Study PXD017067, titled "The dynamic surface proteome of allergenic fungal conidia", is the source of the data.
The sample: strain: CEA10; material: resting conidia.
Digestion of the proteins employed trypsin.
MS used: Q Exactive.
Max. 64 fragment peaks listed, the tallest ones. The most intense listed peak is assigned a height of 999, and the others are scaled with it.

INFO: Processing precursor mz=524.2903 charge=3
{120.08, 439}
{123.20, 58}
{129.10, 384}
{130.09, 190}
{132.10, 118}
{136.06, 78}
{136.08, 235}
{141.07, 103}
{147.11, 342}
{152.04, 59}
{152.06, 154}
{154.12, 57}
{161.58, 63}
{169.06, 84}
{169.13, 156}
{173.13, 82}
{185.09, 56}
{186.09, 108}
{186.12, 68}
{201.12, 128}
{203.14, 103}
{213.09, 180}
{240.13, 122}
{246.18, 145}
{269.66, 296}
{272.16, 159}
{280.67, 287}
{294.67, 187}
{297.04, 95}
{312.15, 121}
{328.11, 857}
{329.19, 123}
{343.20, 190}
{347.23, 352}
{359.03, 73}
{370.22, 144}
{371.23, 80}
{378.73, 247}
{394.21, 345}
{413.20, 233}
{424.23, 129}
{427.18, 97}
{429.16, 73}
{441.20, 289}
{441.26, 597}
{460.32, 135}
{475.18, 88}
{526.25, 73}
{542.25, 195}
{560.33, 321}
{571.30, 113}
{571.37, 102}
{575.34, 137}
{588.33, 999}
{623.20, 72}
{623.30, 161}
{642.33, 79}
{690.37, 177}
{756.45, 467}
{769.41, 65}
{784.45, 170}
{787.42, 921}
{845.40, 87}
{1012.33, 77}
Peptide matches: {"ANVRFPVPDDITVK": "99%"}
Monoisotopic mass: 1569.8515 Da
Error: -1.5 ppm
Explained intensity: 70%
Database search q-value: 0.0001
Assignments:
{120.08, 439} <F immonium>
{123.20, 58} <?>
{129.10, 384} <y(1)-H2O>
{130.09, 190} <y(1)-NH3>
{132.10, 118} <?>
{136.06, 78} <?>
{136.08, 235} <?>
{141.07, 103} <?>
{147.11, 342} <y(1)>
{152.04, 59} <?>
{152.06, 154} <?>
{154.12, 57} <?>
{161.58, 63} <?>
{169.06, 84} <b(2)-NH3>
{169.13, 156} <?>
{173.13, 82} <internal TV-CO>
{185.09, 56} <internal PD-CO>
{186.09, 108} <b(2)>
{186.12, 68} <?>
{201.12, 128} <internal TV>
{203.14, 103} <?>
{213.09, 180} <internal PD>
{240.13, 122} <?>
{246.18, 145} <y(2)>
{269.66, 296} <?>
{272.16, 159} <?>
{280.67, 287} <?>
{294.67, 187} <b(5)(2+)>
{297.04, 95} <?>
{312.15, 121} <internal VPD>
{328.11, 857} <internal PDD>
{329.19, 123} <?>
{343.20, 190} <b(6)(2+)>
{347.23, 352} <y(3)>
{359.03, 73} <?>
{370.22, 144} <?>
{371.23, 80} <?>
{378.73, 247} <?>
{394.21, 345} <y(7)(2+)>
{413.20, 233} <?>
{424.23, 129} <b(4)-NH3>
{427.18, 97} <internal VPDD>
{429.16, 73} <?>
{441.20, 289} <internal PDDI>
{441.26, 597} <b(4)>
{460.32, 135} <y(4)>
{475.18, 88} <?>
{526.25, 73} <?>
{542.25, 195} <internal PDDIT>
{560.33, 321} <a(5)>
{571.30, 113} <b(5)-NH3>
{571.37, 102} <?>
{575.34, 137} <y(5)>
{588.33, 999} <b(5)>
{623.20, 72} <?>
{623.30, 161} <?>
{642.33, 79} <?>
{690.37, 177} <y(6)>
{756.45, 467} <a(7)>
{769.41, 65} <y(7)-H2O>
{784.45, 170} <b(7)>
{787.42, 921} <y(7)>
{845.40, 87} <?>
{1012.33, 77} <?>